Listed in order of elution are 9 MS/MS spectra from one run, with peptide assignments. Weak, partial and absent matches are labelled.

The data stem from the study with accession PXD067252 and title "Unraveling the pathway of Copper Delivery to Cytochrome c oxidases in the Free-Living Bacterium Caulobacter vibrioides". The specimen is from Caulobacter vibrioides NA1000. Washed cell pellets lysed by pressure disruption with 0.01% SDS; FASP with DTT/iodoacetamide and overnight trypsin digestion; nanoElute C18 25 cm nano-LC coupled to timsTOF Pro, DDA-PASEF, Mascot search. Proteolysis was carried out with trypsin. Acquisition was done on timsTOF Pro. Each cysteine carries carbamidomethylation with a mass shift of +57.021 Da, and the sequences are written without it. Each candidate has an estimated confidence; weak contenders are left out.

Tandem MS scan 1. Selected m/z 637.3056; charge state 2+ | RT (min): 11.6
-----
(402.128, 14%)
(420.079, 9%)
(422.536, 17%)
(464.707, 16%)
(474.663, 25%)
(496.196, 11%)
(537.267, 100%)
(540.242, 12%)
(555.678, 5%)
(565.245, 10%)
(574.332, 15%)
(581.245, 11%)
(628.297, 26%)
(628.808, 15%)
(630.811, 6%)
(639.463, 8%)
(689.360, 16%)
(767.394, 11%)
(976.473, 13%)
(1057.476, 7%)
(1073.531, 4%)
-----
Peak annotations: 574.33 = y5; 689.36 = y6; 976.47 = y9; 1073.53 = y10; 537.27 = y10(2+); 628.30 = p-H2O(2+)
Peptide candidates:
1. EAPSAEDREAAK (0.90)
Modifications: none
Theoretical neutral mass: 1272.5946 Da
Error: +1.6 ppm
Share of listed intensity explained: 50%
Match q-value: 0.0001

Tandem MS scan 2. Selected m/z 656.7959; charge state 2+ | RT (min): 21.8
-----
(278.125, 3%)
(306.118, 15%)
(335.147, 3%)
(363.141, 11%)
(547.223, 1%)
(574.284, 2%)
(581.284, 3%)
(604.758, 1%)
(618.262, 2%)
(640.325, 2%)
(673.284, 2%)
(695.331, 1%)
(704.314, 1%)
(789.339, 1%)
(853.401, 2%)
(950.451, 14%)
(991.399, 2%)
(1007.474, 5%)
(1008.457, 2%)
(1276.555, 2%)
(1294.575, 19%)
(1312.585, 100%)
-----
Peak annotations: 853.40 = y7; 950.45 = y8; 1007.47 = y9; 789.34 = b8; 1312.59 = p
Peptide candidates:
1. GTM[Oxidation]GPLESYADR (0.90)
Modifications: oxidation on M3
Theoretical neutral mass: 1311.5765 Da
Error: +0.6 ppm
Share of listed intensity explained: 63%
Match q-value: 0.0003

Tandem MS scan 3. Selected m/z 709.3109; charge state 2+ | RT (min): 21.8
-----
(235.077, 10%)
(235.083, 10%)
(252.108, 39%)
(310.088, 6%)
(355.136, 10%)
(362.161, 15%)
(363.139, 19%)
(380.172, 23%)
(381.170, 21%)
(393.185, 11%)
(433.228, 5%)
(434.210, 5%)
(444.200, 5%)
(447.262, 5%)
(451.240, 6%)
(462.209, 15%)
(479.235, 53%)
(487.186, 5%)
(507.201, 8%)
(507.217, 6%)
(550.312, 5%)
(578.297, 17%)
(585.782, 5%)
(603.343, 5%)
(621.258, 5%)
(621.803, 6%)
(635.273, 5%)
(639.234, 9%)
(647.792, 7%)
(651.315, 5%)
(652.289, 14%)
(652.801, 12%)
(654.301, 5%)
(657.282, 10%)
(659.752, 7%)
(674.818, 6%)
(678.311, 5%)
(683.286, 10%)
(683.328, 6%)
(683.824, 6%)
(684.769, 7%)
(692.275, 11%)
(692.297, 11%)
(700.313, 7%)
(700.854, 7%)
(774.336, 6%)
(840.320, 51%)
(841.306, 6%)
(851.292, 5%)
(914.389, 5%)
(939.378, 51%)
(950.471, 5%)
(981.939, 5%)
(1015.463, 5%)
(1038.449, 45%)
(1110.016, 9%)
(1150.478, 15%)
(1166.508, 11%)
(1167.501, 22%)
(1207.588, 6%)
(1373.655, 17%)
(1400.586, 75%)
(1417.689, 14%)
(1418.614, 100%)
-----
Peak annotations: 507.20 = y4; 355.14 = y6(2+); 840.32 = y7; 939.38 = y8; 1038.45 = y9; 1166.51 = y10; 652.29 = y11(2+); 252.11 = b2; 380.17 = b3; 479.24 = b4; 578.30 = b5; 235.08 = b2-NH3; 362.16 = b3-H2O; 363.14 = b3-NH3; 462.21 = b4-NH3; 451.24 = a4; 550.31 = a5; 700.31 = p-H2O(2+)
Peptide candidates:
1. NHQVVMAMDCGR (0.99)
Modifications: only the fixed ones
Theoretical neutral mass: 1416.6061 Da
Error: +0.8 ppm
Share of listed intensity explained: 43%
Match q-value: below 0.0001

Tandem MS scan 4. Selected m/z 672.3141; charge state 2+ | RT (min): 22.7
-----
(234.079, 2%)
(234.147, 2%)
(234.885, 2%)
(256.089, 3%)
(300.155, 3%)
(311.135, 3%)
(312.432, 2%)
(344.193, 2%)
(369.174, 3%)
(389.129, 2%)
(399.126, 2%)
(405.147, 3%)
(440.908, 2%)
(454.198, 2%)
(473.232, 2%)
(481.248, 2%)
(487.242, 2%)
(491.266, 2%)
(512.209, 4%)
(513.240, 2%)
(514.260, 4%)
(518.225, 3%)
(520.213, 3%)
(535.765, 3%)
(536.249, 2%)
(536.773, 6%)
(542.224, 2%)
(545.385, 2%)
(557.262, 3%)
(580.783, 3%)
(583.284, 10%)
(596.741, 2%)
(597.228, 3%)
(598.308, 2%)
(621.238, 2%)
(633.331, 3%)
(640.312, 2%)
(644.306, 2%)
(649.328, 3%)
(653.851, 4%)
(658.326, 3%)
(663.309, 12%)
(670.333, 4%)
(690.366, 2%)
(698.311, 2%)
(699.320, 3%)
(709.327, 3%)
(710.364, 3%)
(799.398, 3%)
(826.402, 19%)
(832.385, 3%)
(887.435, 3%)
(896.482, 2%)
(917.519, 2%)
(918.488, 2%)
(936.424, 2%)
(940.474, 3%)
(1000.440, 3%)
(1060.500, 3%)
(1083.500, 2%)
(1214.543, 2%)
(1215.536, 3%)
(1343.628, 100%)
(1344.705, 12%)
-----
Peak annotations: 670.33 = y6; 936.42 = b8; 663.31 = p-H2O(2+); 1343.63 = p
Peptide candidates:
1. QAPYVDDFFGGK (0.60)

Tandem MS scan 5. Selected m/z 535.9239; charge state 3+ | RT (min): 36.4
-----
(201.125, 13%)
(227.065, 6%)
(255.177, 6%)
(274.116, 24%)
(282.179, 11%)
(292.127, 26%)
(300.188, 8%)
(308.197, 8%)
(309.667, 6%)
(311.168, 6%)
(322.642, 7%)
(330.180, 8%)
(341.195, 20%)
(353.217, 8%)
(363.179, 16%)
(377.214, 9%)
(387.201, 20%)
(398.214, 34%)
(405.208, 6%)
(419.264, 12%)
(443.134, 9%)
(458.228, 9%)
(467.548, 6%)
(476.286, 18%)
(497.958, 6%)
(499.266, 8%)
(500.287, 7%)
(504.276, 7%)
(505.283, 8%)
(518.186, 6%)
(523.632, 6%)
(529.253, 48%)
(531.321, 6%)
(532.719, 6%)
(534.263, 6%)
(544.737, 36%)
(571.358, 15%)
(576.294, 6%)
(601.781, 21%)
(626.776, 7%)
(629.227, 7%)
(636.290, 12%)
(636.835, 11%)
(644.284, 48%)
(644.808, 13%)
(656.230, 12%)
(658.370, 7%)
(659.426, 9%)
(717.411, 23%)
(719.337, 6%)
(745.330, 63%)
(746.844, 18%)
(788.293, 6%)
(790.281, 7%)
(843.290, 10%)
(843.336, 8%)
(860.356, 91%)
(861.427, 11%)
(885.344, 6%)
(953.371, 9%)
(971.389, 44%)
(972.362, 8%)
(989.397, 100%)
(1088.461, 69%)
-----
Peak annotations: 341.20 = y3; 398.21 = y4; 529.25 = y5; 644.28 = y6; 322.64 = y6(2+); 745.33 = y7; 860.36 = y8; 989.40 = y9; 1088.46 = y10; 544.74 = y10(2+); 644.81 = y12(2+); 746.84 = y14(2+); 405.21 = b4; 861.43 = b8; 843.34 = y8-NH3; 971.39 = y9-H2O; 972.36 = y9-NH3; 636.29 = y12-NH3(2+); 387.20 = b4-H2O; 500.29 = b5-H2O; 201.13 = SL internal; 274.12 = GFS-H2O internal; 292.13 = GFS internal
Peptide candidates:
1. LGFSLVEDTDMGHGK (0.99)
Modifications: none
Theoretical neutral mass: 1604.7505 Da
Error: -0.4 ppm
Share of listed intensity explained: 67%
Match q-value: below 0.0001

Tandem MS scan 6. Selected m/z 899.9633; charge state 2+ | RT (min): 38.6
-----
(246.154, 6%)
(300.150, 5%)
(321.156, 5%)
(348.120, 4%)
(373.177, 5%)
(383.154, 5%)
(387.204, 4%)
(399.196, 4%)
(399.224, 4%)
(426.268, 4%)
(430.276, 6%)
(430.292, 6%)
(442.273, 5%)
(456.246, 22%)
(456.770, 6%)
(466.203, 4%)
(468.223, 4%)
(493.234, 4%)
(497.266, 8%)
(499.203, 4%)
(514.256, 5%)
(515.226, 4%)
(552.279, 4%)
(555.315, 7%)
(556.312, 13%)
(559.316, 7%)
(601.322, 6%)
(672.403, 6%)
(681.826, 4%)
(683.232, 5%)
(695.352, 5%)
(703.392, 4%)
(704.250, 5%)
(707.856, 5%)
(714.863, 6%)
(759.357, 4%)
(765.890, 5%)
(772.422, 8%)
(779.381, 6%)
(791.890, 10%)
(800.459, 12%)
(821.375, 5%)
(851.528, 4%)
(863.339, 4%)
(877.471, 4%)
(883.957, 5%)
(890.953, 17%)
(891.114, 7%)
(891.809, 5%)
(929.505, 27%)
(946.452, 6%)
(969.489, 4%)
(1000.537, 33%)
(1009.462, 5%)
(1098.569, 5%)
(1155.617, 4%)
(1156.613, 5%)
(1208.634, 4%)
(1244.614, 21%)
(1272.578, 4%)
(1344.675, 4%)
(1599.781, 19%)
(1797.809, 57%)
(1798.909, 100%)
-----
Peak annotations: 246.15 = y2; 430.28 = y4; 559.32 = y5; 672.40 = y6; 800.46 = y7; 929.51 = y8; 1000.54 = y9; 1244.61 = y11; 399.22 = b4; 456.25 = b5; 555.32 = b6; 791.89 = y15-H2O(2+); 890.95 = p-H2O(2+); 1798.91 = p
Peptide candidates:
1. VVAEGVEDAEQLEALAR (0.99)
Modifications: none
Theoretical neutral mass: 1797.9109 Da
Error: +0.7 ppm
Share of listed intensity explained: 47%
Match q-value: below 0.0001

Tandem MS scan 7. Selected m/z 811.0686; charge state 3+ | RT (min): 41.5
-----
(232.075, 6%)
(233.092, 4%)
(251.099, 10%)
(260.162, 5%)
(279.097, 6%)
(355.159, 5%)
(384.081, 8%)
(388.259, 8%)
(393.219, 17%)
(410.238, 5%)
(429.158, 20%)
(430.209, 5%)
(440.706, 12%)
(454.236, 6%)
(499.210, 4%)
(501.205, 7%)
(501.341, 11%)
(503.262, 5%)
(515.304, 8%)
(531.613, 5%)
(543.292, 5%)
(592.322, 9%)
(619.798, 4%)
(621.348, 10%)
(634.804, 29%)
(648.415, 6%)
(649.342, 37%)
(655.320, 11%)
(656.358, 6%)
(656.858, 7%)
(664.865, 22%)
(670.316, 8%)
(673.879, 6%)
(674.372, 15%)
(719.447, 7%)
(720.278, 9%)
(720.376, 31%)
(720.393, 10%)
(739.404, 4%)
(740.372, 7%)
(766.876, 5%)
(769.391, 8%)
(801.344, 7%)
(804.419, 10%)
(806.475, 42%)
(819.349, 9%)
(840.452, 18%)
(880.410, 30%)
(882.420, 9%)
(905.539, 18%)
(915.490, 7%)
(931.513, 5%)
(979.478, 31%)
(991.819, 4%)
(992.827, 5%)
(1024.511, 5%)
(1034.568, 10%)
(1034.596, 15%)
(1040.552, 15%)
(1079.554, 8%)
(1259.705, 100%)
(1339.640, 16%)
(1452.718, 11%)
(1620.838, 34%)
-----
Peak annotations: 393.22 = y3; 592.32 = y6; 649.34 = y7; 720.38 = y8; 880.41 = y9; 440.71 = y9(2+); 979.48 = y10; 410.24 = b5; 739.40 = b8; 840.45 = b9; 1339.64 = b14; 1452.72 = b15
Peptide candidates:
1. APLAGLTDTPTDDALVCAGAGAAFR (0.90)
Modifications: only the fixed ones
Theoretical neutral mass: 2430.1849 Da
Error: -0.4 ppm
Share of listed intensity explained: 27%
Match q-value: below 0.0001

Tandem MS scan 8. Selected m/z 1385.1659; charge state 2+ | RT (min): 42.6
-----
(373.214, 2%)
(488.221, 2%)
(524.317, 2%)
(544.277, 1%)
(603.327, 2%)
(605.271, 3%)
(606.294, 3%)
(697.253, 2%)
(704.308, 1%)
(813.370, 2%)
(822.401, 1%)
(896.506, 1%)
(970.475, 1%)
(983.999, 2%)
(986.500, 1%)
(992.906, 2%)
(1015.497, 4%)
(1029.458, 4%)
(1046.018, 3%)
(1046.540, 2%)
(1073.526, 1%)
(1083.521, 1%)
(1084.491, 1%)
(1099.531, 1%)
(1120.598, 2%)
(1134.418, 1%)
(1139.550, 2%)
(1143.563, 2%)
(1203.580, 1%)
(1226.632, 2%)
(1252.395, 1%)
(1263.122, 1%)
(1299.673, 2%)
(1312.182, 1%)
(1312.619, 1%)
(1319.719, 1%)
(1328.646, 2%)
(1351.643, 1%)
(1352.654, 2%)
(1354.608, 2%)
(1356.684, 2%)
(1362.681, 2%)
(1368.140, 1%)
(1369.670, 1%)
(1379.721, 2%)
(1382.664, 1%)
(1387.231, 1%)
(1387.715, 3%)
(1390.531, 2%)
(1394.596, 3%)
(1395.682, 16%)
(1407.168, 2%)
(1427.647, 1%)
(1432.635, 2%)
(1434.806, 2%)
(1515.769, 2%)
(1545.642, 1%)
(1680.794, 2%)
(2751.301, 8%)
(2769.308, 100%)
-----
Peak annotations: 373.21 = y3; 603.33 = y5; 1352.65 = y12; 1515.77 = y13; 822.40 = y14(2+); 1328.65 = y24(2+); 544.28 = b5; 1029.46 = b10; 2769.31 = p
Peptide candidates:
1. LAIMDQDGANPQYLTDGSYIVMTPR (0.90)
Modifications: none
Theoretical neutral mass: 2768.3150 Da
Error: +0.8 ppm
Share of listed intensity explained: 52%
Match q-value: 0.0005

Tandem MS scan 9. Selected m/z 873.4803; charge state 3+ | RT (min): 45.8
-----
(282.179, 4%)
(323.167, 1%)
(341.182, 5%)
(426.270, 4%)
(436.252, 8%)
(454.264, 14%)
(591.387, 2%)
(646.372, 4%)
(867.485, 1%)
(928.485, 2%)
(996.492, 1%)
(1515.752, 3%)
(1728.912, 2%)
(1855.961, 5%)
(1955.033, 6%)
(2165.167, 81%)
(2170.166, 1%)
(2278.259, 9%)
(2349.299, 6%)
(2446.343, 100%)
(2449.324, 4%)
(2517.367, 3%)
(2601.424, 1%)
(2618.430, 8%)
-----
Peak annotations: 646.37 = y5; 1515.75 = y13; 1855.96 = y16; 928.49 = y16(2+); 1955.03 = y17; 2165.17 = y19; 2278.26 = y20; 2349.30 = y21; 2446.34 = y22; 2517.37 = y23; 341.18 = b4; 454.26 = b5; 323.17 = b4-H2O; 436.25 = b5-H2O; 426.27 = a5; 867.49 = p-H2O(3+); 2618.43 = p; 282.18 = PAL internal; 591.39 = PALPLV internal
Peptide candidates:
1. TAPALPLVQVLTAEARPEDLAWTR (0.90)
Modifications: none
Theoretical neutral mass: 2617.4228 Da
Error: -1.4 ppm
Share of listed intensity explained: 97%
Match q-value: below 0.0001